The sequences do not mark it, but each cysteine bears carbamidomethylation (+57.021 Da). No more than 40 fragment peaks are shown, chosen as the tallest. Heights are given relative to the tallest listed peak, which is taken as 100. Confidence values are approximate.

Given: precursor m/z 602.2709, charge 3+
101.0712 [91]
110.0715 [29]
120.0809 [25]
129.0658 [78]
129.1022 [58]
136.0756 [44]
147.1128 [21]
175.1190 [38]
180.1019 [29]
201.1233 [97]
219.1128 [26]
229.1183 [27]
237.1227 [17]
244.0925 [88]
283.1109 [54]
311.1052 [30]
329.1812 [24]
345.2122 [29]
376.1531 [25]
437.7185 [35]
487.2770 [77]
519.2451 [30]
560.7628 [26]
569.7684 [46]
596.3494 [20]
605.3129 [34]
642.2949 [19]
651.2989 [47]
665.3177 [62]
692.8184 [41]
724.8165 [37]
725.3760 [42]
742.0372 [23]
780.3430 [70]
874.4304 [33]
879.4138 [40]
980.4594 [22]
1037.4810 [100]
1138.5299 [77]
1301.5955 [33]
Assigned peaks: 147.1128 = y1 +K | 665.3177 = y4 +CW[+15.9949]R | 780.3430 = y5 +D | 879.4138 = y6 +V | 980.4594 = y7 +T | 1037.4810 = y8 +G | 519.2451 = y8^2 | 1138.5299 = y9 +T | 569.7684 = y9^2 | 1301.5955 = y10 +Y | 651.2989 = y10^2 | 724.8165 = y11^2 +M[+15.9949] | 129.0658 = b2 +GA | 244.0925 = b3 +D | 129.1022 = y1-H2O | 487.2770 = y3-H2O | 560.7628 = y9-H2O^2 | 642.2949 = y10-H2O^2 | 692.8184 = y11-CH4SO^2 | 101.0712 = a2 | 201.1233 = int(TV) | 229.1183 = int(DI) | 283.1109 = int(M[+15.9949]Y-CO) | 311.1052 = int(M[+15.9949]Y) | 376.1531 = int(DIM[+15.9949]) | 136.0756 = imm Y
Putative IDs:
#1 GADIM[+15.9949]YTGTVDCW[+15.9949]RK | moderate, 75%
#2 none of these | very weak, 25%
Precursor neutral mass: 1803.791 Da

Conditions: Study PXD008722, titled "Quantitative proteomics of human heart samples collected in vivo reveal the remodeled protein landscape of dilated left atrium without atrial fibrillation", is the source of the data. Derived from Homo sapiens. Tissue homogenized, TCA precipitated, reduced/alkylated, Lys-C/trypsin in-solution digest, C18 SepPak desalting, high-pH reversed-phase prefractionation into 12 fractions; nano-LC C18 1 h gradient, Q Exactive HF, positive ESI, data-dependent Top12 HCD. Recorded for this sample: material: right atrium biopsy; clinical group: mitral valve regurgitation; fraction: 7. Proteins were digested with trypsin. The experiment used HCD for fragmentation.